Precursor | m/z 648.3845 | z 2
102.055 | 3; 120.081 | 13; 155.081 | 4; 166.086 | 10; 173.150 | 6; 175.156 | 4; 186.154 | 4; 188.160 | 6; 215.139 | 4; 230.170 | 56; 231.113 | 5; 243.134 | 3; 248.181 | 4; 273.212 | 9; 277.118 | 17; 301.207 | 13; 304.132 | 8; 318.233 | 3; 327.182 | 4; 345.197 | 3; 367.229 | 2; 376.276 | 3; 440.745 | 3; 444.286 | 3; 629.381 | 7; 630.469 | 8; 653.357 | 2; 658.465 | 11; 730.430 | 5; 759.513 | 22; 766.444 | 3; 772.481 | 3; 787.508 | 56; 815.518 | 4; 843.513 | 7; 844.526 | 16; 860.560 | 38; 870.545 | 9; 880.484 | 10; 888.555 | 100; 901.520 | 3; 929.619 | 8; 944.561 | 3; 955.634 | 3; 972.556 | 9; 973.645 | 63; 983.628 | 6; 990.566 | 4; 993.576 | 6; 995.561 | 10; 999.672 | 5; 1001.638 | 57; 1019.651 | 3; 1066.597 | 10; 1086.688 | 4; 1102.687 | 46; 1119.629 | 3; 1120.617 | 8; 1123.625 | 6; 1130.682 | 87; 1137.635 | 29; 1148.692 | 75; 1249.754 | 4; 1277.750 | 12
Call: [+229.1629]-AK[+229.1629]ETLEF (98%)
Mods: a TMT 6/10/11-plex tag on the N-terminus and a TMT 6/10/11-plex tag on K2
Theoretical neutral mass: 1294.7538 Da
Share of listed intensity explained: 67%
Backbone bonds with an ion: 6 of 6
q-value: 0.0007
Peaks accounted for:
102.055 | 3 <imm E>; 120.081 | 13 <imm F>; 155.081 | 4 <unknown>; 166.086 | 10 <y1>; 173.150 | 6 <unknown>; 175.156 | 4 <unknown>; 186.154 | 4 <unknown>; 188.160 | 6 <unknown>; 215.139 | 4 <int. TL>; 230.170 | 56 <intact tag>; 231.113 | 5 <unknown>; 243.134 | 3 <int. LE>; 248.181 | 4 <unknown>; 273.212 | 9 <a1>; 277.118 | 17 <y2-H2O>; 301.207 | 13 <b1>; 304.132 | 8 <unknown>; 318.233 | 3 <unknown>; 327.182 | 4 <unknown>; 345.197 | 3 <unknown>; 367.229 | 2 <unknown>; 376.276 | 3 <unknown>; 440.745 | 3 <unknown>; 444.286 | 3 <unknown>; 629.381 | 7 <unknown>; 630.469 | 8 <a2>; 653.357 | 2 <unknown>; 658.465 | 11 <b2>; 730.430 | 5 <unknown>; 759.513 | 22 <a3>; 766.444 | 3 <unknown>; 772.481 | 3 <unknown>; 787.508 | 56 <b3>; 815.518 | 4 <unknown>; 843.513 | 7 <unknown>; 844.526 | 16 <unknown>; 860.560 | 38 <a4>; 870.545 | 9 <b4-H2O>; 880.484 | 10 <unknown>; 888.555 | 100 <b4>; 901.520 | 3 <unknown>; 929.619 | 8 <unknown>; 944.561 | 3 <unknown>; 955.634 | 3 <unknown>; 972.556 | 9 <unknown>; 973.645 | 63 <a5>; 983.628 | 6 <b5-H2O>; 990.566 | 4 <unknown>; 993.576 | 6 <unknown>; 995.561 | 10 <y6>; 999.672 | 5 <unknown>; 1001.638 | 57 <b5>; 1019.651 | 3 <unknown>; 1066.597 | 10 <unknown>; 1086.688 | 4 <unknown>; 1102.687 | 46 <a6>; 1119.629 | 3 <unknown>; 1120.617 | 8 <unknown>; 1123.625 | 6 <unknown>; 1130.682 | 87 <b6>; 1137.635 | 29 <unknown>; 1148.692 | 75 <unknown>; 1249.754 | 4 <unknown>; 1277.750 | 12 <unknown>

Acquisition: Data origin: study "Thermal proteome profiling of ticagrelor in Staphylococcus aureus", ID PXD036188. Organism(s): Staphylococcus aureus. The sample: tmt mix: ticagrelor doses and temperatures (2D thermal proteome profiling). Proteins were digested with trypsin. Instrument: Q Exactive.